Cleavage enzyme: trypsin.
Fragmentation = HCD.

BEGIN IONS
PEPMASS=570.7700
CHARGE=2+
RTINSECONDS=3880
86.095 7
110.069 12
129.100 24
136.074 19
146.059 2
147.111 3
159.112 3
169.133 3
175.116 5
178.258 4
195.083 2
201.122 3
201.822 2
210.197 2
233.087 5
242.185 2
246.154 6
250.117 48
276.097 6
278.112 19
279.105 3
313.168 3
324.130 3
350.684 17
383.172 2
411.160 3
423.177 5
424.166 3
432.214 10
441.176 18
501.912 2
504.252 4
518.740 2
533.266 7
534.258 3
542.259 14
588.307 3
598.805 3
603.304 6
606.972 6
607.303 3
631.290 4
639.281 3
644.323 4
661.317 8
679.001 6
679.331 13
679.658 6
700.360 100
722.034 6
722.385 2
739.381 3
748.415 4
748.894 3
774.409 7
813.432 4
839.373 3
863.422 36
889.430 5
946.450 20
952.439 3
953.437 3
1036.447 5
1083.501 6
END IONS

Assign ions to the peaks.
- 700.360: y6
- 250.117: a2
- 863.422: y7
- 136.074: imm Y
- 278.112: b2
- 441.176: b3
- 350.684: y6(2+)
- 432.214: y7(2+)
- 246.154: y2
- 603.304: y5
- 175.116: y1

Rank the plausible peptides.
* NYYPVEEAR (confidence 98%)
Probably co-isolated: LKSEGHEVSILHGDLQTQER (4+), giving b2 242.185, y4 533.266, y5 661.317, y6 774.409, y7 889.430, y8 946.450